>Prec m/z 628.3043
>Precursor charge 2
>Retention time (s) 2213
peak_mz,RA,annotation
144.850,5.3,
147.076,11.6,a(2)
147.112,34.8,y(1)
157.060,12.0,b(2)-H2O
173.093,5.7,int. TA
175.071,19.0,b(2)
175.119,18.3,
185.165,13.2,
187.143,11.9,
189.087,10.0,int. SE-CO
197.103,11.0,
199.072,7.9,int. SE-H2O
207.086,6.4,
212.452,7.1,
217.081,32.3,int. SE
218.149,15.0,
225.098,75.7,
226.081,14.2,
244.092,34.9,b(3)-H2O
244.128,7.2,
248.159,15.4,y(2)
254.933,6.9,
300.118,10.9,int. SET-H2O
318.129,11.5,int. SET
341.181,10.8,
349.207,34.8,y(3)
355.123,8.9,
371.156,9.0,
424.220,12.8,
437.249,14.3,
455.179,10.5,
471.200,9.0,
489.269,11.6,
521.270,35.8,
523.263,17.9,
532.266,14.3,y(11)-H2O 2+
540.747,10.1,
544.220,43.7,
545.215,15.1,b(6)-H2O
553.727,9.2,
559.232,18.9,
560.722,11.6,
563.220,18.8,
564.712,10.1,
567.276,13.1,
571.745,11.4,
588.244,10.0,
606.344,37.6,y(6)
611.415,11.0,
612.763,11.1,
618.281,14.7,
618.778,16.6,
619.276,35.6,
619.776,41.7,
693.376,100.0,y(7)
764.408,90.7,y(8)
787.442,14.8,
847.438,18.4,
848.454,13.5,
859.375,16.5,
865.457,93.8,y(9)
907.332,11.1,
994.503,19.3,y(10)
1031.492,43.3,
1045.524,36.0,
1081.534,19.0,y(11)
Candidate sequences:
1. SSSETASSGLTTK, 0.99
PTMs: none | Calculated mass: 1254.5939 Da | Precursor error: +0.1 ppm | Matched intensity: 45% | Cleavages seen: 9 of 12 | Observed mass: 1254.594 Da

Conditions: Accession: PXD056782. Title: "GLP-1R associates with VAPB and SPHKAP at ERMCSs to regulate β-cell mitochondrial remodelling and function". The sample material stems from Rattus norvegicus. Sample conditions: material: beta cell line (insulinoma cells); extract: anti-FLAG co-immunoprecipitate, on-bead tryptic digest. Proteins were digested with trypsin. Note that the data were acquired on Q Exactive with HCD fragmentation.